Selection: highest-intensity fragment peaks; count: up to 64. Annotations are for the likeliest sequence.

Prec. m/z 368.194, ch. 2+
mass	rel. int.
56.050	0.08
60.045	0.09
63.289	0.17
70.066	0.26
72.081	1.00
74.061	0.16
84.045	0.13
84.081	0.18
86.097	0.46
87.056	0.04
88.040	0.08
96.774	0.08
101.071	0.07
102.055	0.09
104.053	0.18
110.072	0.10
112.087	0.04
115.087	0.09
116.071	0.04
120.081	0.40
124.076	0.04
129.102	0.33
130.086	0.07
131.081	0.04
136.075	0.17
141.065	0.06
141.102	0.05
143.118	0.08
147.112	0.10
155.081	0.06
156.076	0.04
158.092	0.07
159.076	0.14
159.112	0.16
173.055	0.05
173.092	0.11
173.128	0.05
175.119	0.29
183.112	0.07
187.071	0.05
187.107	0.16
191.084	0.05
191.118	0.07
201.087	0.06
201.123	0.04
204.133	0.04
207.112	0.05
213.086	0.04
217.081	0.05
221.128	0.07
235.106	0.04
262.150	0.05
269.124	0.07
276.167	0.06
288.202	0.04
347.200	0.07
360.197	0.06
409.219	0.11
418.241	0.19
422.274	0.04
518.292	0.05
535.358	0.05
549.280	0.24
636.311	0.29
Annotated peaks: 175.119 y1 +R, 347.200 y3 +TA, 418.241 y4 +A, 549.280 y5 +M, 636.311 y6 +S, 187.107 b2 +VS, 158.092 y1-NH3, 159.112 a2, 60.045 immonium S, 72.081 immonium V, 74.061 immonium T, 104.053 immonium M, 112.087 immonium R-NH3
Ranked matches:
1. VSMATAR (98%)
Modified residues: none | Molecular formula: C29H54N10O10S | Calculated monoisotopic mass: 734.3745 Da | Bonds covered: 5 of 6 | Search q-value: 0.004 | Order taken from the database: T5-A6

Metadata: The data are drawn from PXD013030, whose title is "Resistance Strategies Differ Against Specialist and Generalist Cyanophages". Sample details: organism: Synechococcus; treatment: cyanophage infection. The proteins underwent trypsin digestion. Spectra were acquired by HCD fragmentation; the instrument was Q Exactive.